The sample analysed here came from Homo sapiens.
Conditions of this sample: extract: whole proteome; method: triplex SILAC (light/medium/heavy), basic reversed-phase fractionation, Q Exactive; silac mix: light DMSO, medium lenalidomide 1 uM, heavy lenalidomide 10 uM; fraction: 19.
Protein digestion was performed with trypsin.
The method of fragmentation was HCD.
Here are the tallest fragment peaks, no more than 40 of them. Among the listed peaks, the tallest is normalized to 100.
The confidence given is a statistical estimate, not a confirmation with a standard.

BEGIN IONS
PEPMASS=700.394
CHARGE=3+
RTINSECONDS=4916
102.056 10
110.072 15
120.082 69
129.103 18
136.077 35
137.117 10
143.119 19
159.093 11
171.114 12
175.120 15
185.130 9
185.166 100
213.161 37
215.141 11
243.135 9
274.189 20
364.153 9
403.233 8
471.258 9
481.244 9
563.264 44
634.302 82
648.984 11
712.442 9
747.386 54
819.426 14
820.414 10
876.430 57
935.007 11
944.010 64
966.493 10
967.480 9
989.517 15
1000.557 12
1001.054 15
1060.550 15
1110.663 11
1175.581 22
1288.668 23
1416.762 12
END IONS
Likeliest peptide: VLGTAQLKLDALEIAC[Carbamidomethyl]EVR
Posterior probability: 99%
Mods: carbamidomethylation on C16
Share of listed intensity explained: 73%
Organism: Homo sapiens
Annotated peaks:
* 185.166 = a2
* 634.302 = y5
* 944.010 = y17^2+
* 876.430 = y7
* 747.386 = y6
* 563.264 = y4
* 213.161 = b2
* 1288.668 = y11
* 1175.581 = y10
* 274.189 = y2
* 143.119 = int LG-CO
* 1001.054 = y18^2+ 13C
* 1060.550 = y9
* 989.517 = y8
* 175.120 = y1
* 1416.762 = y12
* 171.114 = int LG
* 1000.557 = y18^2+
* 1110.663 = b11
* 215.141 = int LE-CO
* 935.007 = y17-H2O^2+
* 102.056 = imm(E)
* 243.135 = int LE
* 185.130 = int AL
* 403.233 = y3